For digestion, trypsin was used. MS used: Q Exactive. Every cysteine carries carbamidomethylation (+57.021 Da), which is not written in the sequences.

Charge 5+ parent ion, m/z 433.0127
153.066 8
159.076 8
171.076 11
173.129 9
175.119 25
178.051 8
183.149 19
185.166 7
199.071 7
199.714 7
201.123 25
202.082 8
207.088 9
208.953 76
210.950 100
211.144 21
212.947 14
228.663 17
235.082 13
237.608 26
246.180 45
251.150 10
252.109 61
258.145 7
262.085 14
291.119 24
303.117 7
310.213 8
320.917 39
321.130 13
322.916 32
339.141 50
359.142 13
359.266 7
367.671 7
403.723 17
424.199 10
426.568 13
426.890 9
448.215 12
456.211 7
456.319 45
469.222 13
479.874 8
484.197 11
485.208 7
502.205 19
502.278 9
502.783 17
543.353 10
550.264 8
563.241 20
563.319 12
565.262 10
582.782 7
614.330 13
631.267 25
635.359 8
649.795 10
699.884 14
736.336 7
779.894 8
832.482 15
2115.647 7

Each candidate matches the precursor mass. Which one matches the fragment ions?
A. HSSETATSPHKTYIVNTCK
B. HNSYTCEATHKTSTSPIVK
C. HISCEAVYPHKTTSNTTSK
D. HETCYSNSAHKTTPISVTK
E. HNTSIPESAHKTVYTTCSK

Candidate B: HNSYTCEATHKTSTSPIVK. The b and y ion matches total 0 for A, 12 for B, 1 for C, 1 for D and 2 for E.

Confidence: 0.99
Fragment assignments: [(252.109, "b2"), (339.141, "b3"), (456.319, "y4"), (246.180, "y2"), (502.205, "b4"), (228.663, "y4^2"), (832.482, "y8"), (699.884, "y13^2"), (235.082, "b2-NH3"), (321.130, "b3-H2O"), (484.197, "b4-H2O"), (543.353, "y5"), (635.359, "y12^2"), (779.894, "y14^2"), (310.213, "internal-PIV"), (359.266, "y3")]